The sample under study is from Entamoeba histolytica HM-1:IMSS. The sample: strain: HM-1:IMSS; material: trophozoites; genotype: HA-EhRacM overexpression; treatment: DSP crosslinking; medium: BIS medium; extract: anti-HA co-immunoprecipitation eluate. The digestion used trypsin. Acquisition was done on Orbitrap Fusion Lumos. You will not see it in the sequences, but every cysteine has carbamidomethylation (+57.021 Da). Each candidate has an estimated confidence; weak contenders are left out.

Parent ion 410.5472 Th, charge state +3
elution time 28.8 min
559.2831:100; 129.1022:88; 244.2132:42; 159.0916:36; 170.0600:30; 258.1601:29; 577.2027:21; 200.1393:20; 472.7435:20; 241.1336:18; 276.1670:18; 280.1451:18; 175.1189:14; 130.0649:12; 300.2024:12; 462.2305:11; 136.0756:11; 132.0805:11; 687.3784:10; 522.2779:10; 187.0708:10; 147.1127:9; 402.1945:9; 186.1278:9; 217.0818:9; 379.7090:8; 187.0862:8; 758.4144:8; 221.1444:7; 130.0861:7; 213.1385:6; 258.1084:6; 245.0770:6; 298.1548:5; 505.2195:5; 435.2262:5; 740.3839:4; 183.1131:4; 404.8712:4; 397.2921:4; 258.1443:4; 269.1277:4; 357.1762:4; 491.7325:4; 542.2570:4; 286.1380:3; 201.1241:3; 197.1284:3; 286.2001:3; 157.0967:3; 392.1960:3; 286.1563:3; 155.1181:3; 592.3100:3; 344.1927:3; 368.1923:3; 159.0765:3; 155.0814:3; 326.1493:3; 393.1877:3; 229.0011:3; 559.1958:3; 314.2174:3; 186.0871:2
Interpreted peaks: y1 at 175.1189 | y2 at 276.1670 | y4 at 462.2305 | y5 at 559.2831 | y5^2 at 280.1451 | y6 at 687.3784 | y6^2 at 344.1927 | y7 at 758.4144 | y7^2 at 379.7090 | y9^2 at 472.7435 | y10^2 at 522.2779 | b2 at 286.1563 | y5-NH3 at 542.2570 | y8-H2O^2 at 435.2262 | a2 at 258.1601 | parent-NH3^3 at 404.8712 | int VG-CO at 129.1022 | int PG at 155.0814 | int VG at 157.0967 | int GE-CO at 159.0765 | int GE at 187.0708 | int AK at 200.1393 | int GEA at 258.1084 | int VGE at 286.1380 | int VGEA at 357.1762 | imm W at 159.0916
Best match: WVGEAKPGETR
Probability: 99%
Precursor mass error: -0.2 ppm | Cleavages seen: 8 of 10 | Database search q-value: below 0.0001 | Protein: Long-chain-fatty-acid--CoA ligase, putative (EHI_147010, C4M8T2) | Species: Entamoeba histolytica | Precursor neutral mass: 1228.620 Da | Stretches of unproven order: G3-E4, G8-E9